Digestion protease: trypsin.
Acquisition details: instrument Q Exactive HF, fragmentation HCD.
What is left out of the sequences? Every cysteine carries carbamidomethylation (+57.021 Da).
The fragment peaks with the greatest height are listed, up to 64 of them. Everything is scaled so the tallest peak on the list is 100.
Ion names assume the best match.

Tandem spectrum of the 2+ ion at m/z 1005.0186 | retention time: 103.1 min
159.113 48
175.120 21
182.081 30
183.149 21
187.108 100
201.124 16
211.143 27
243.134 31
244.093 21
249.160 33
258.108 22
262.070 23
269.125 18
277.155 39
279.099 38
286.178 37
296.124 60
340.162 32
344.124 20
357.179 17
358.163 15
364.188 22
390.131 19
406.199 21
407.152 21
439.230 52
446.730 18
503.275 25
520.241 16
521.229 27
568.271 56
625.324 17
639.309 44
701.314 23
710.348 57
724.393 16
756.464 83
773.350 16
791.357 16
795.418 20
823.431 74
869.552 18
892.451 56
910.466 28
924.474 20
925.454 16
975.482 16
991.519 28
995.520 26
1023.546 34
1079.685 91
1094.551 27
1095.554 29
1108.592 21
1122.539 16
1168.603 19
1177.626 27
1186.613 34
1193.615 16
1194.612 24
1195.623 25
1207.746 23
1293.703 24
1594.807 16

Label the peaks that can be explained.
159.113 is a2 | 182.081 is y1 | 187.108 is b2 | 269.125 is int PGGG | 279.099 is y2-NH3 | 286.178 is b3 | 296.124 is y2 | 340.162 is int PGGGA | 357.179 is int LEN | 364.188 is int SIY | 406.199 is int YLE | 407.152 is y3-H2O | 439.230 is int PGGGAV | 520.241 is y4-H2O | 521.229 is y4-NH3 | 625.324 is b8 | 701.314 is y5 | 724.393 is b9 | 924.474 is b11 | 995.520 is b12 | 1108.592 is b13 | 1177.626 is b14-H2O | 1195.623 is b14

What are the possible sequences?
SVVPGGGAVEAALSIYLENY (prob. 0.99)

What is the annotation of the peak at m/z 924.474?
The peak at m/z 924.474 is assigned to b11, which represents the first 11 residues (SVVPGGGAVEA), charge 1+.

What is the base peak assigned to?
mz=187.108; ion=b2; description=the first 2 residues (SV), charge 1+

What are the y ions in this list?
y1, y2 and y5.